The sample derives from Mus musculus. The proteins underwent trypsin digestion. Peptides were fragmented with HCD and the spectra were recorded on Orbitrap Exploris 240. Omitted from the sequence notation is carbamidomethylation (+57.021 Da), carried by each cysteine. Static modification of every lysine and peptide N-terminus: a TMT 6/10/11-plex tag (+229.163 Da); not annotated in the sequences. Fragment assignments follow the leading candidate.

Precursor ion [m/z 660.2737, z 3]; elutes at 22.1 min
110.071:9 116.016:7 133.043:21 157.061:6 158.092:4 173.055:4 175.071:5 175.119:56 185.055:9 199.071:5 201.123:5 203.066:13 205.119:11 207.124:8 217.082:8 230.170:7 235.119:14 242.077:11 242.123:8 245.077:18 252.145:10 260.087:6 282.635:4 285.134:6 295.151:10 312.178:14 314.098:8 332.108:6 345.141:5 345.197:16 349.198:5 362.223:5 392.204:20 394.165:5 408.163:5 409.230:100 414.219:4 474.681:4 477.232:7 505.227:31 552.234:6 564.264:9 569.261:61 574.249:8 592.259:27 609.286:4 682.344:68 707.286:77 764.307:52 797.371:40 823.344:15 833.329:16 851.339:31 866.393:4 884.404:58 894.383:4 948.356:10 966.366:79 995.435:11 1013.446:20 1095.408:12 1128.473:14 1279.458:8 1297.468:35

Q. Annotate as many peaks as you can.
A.
ion	m/z
y(1) +R	175.119
y(2) +H	312.178
y(3) +P	409.230
y(3)(2+)	205.119
y(4) +C	569.261
y(4)(2+)	285.134
y(5) +L	682.344
y(6) +D	797.371
y(7) +S	884.404
y(8) +E	1013.446
y(9) +D	1128.473
b(1) +D	345.197
b(2) +C	505.227
b(3) +S	592.259
b(4) +D	707.286
b(5) +G	764.307
b(6) +S	851.339
b(7) +D	966.366
b(8) +E	1095.408
b(10) +SD	1297.468
y(1)-17	158.092
y(2)-17	295.151
y(3)-17	392.204
y(4)-17	552.234
y(7)-18	866.393
y(8)-18	995.435
b(3)-18	574.249
b(6)-18	833.329
b(7)-18	948.356
b(10)-18	1279.458
a(2)	477.232
a(3)	564.264
a(6)	823.344
int DG	173.055
int SD-28	175.071
int SD-18	185.055
int ES-18	199.071
int SD	203.066
int PH-28	207.124
int ES	217.082
int PH	235.119
int SDG-18	242.077
int DE	245.077
int SDG	260.087
int SDE-18	314.098
int SDE	332.108
Imm-H	110.071
Imm-C(cam)	133.043
tag ion	230.170

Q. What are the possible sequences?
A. DCSDGSDESDLCPHR
Posterior probability: 99%

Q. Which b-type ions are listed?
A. b1, b2, b3, b4, b5, b6, b7, b8 and b10.

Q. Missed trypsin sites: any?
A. Zero missed sites.